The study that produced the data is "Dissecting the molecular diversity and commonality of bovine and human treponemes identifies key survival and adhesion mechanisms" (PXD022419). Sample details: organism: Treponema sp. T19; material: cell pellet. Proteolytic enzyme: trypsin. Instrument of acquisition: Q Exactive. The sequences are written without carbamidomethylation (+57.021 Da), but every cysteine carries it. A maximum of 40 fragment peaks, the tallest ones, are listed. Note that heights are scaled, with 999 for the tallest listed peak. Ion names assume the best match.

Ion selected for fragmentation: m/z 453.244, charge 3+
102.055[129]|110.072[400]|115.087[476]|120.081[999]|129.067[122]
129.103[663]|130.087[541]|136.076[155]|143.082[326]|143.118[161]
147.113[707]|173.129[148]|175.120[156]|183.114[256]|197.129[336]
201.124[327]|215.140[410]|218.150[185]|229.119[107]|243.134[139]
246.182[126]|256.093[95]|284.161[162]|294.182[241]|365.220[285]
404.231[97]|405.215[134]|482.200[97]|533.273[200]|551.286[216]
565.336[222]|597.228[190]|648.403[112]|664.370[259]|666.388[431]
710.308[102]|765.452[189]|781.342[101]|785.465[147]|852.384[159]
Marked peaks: 147.113 = y1, 246.182 = y2, 197.129 = y3(2+), 648.403 = y6, 785.465 = y7, 229.119 = b2, 710.308 = b7, 129.103 = y1-H2O, 130.087 = y1-NH3, 201.124 = a2, 110.072 = immonium H, 120.081 = immonium F
Call: LDGTDAHIAAFVK
Posterior probability: 99%
Competing matches: none
Modified residues: none | Theoretical neutral mass: 1356.7038 Da